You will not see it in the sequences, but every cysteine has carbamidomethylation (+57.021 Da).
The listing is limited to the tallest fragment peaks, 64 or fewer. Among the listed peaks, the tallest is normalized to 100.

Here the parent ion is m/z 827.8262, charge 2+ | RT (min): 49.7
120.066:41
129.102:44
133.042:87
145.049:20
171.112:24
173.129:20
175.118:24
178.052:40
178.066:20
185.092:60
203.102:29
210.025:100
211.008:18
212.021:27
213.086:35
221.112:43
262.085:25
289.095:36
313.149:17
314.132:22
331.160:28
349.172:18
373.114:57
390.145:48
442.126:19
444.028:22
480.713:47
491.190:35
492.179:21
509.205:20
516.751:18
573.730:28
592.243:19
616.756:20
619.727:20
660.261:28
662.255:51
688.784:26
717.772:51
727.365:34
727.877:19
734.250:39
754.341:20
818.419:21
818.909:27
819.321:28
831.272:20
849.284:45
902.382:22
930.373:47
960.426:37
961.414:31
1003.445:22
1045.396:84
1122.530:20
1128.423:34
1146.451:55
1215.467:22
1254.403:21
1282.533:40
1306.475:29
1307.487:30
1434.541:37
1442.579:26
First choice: DPCCCRPVTCQTT
ID confidence: 0.99
Molecular formula: C62H103N21O24S4 | Bonds covered: 8 of 12 | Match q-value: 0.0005 | Neutral mass: 1653.638 Da | Cleavage: one end was not made by the enzyme
Marked peaks: 133.042: imm C(cam) | 1045.396: b_8 | 185.092: a_2 | 373.114: b_3 | 1146.451: b_9 | 717.772: b_11(2+) | 390.145: int TCQ | 849.284: b_6 | 221.112: y_2 | 120.066: y_1 | 1282.533: y_10 | 734.250: int PCCCR | 1434.541: b_11 | 289.095: int CQ | 491.190: y_4-H2O | 213.086: b_2 | 1128.423: b_9-H2O | 1307.487: b_10+i | 1306.475: b_10 | 203.102: y_2-H2O | 573.730: b_9(2+) | 819.321: p-NH3(2+) | 331.160: y_3-H2O | 1442.579: y_11 | 262.085: int TC | 492.179: y_4-NH3 | 831.272: b_6-H2O | 509.205: y_4 | 592.243: y_5-H2O | 349.172: y_3

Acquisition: The study's record names Homo sapiens and Mus musculus. Digestion: trypsin. These spectra were measured on Q Exactive.